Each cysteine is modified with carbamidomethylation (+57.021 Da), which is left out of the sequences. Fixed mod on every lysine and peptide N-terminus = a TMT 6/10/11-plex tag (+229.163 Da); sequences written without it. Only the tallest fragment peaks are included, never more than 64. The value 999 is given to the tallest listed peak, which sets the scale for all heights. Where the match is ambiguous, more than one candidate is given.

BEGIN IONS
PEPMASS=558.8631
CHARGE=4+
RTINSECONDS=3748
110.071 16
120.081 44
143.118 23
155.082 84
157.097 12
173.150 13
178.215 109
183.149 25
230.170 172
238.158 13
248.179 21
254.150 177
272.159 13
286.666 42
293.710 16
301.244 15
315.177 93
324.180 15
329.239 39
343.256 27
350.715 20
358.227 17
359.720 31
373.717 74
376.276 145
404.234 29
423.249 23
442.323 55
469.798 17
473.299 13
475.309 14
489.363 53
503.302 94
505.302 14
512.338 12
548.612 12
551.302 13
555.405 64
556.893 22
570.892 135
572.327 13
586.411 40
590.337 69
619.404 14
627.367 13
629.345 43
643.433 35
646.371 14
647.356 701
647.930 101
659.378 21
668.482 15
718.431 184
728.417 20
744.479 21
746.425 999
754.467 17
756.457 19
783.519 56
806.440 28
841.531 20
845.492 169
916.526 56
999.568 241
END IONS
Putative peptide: VIILDKPGPPTGPIK
Confidence: 0.99
Other candidates: none
Mods: only the fixed ones
Chemical formula: C97[13C]12H185N20[15N]3O25
Error: +0.3 ppm
Bond coverage: 13 of 14
Organism: Mus musculus
Residues the ladder does not order: P7-G8
Peaks accounted for: {"230.17": "cleaved tag", "293.71": "y3^2", "301.24": "a1", "329.24": "b1", "376.28": "y1", "442.32": "b2", "469.80": "y7^2", "489.36": "y2", "555.41": "b3", "570.89": "b6^2", "586.41": "y3", "643.43": "y4", "647.93": "b8^2", "668.48": "b4", "744.48": "y5", "783.52": "b5", "841.53": "y6"}

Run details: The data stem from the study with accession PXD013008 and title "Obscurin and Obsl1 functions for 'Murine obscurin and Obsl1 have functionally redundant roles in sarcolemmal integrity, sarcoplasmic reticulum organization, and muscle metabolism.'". The sample originates from Mus musculus. Experimental condition: run type: fraction series; material: soleus muscle. Peptides were generated by digestion with trypsin. Which instrument and fragmentation? LTQ Orbitrap Elite and HCD.